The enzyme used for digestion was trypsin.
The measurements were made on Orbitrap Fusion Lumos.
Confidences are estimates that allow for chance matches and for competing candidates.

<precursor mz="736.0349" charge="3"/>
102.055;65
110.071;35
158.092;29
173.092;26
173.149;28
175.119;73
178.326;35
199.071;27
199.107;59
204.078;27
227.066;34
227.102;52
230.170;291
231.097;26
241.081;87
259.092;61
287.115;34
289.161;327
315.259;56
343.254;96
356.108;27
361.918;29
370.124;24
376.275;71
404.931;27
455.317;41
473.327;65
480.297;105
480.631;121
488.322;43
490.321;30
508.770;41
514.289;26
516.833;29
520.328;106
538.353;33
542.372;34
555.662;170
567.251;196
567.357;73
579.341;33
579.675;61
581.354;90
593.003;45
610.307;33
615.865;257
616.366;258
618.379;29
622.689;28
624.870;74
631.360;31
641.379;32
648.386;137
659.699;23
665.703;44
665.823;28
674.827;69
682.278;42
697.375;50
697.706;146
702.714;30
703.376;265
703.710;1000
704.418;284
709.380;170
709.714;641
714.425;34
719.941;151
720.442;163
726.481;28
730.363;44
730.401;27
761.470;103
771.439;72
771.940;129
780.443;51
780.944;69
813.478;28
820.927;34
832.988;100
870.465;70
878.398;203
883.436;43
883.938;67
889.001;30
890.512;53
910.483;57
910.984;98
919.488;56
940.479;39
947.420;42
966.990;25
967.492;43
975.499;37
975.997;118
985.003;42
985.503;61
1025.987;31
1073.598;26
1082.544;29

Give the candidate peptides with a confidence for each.
(+229.16)-IFQK(+229.16)GES(+79.97)PVDYDGGR
Est. probability: 99%

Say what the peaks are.
289.161 y3, 230.170 intact tag, 703.376 precursor-98^3, 616.366 b7-98^2 M+1, 615.865 b7-98^2, 878.398 y8, 567.251 y5, 771.940 b10-98^2 M+1, 910.984 b12-98^2 M+1, 343.254 b1, 581.354 b6^2, 175.119 y1, 771.439 b10-98^2, 883.938 y14-98^2 M+1, 102.055 imm. E, 910.483 b12-98^2, 315.259 a1, 730.363 precursor-17^3, 488.322 b4^2, 883.436 y14-98^2, 682.278 y6, 947.420 y9-98, 490.321 b2, 516.833 b5^2, 158.092 y1-17, 618.379 b3

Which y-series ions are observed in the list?
y1, y3, y5, y6 and y8.

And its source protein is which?
Protein disulfide-isomerase A6 (Pdia6, Q922R8), residues 242 to 256.